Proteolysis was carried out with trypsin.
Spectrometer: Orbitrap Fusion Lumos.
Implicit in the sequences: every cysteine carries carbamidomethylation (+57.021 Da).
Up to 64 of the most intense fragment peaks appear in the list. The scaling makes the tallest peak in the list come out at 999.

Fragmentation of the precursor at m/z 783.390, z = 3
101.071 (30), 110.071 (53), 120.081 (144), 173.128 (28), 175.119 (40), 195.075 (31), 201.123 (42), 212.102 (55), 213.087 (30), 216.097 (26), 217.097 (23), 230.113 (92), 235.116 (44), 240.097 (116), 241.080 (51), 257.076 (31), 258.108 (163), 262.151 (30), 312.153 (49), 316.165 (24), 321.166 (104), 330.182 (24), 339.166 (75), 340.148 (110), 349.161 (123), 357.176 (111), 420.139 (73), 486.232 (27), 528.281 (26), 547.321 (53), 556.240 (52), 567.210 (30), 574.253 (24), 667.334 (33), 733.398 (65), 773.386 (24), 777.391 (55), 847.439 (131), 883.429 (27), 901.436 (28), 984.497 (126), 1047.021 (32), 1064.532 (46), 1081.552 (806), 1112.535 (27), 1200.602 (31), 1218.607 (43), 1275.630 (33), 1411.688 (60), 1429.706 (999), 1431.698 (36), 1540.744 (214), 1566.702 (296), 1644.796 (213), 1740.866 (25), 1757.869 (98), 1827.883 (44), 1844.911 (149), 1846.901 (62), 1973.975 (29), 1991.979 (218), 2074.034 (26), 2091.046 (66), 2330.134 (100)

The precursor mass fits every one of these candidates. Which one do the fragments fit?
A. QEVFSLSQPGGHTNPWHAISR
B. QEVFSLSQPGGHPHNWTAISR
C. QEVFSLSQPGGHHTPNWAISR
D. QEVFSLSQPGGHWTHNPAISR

It's B: QEVFSLSQPGGHPHNWTAISR.

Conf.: secure
Assignments:
101.071 → a1+
110.071 → immonium H
120.081 → immonium F
173.128 → internal SL-CO
175.119 → y1+
201.123 → internal SL
212.102 → internal PGG
216.097 → internal SQ
230.113 → a2+
240.097 → b2-H2O+
241.080 → b2-NH3+
258.108 → b2+
262.151 → y2+
339.166 → b3-H2O+
340.148 → b3-NH3+
349.161 → internal PHN
357.176 → b3+
486.232 → b4-H2O+
547.321 → y5+
574.253 → b5-NH3+
733.398 → y6+
773.386 → b7-H2O+
777.391 → p-H2O+++
847.439 → y7+
984.497 → y8+
1064.532 → y9-NH3+
1081.552 → y9+
1112.535 → b11-H2O+
1200.602 → y10-H2O+
1218.607 → y10+
1275.630 → y11+
1411.688 → y13-H2O+
1429.706 → y13+
1540.744 → y14-NH3+
1644.796 → y15+
1740.866 → y16-NH3+
1757.869 → y16+
1827.883 → y17-NH3+
1844.911 → y17+
1973.975 → y18-H2O+
1991.979 → y18+
2074.034 → y19-NH3+
2091.046 → y19+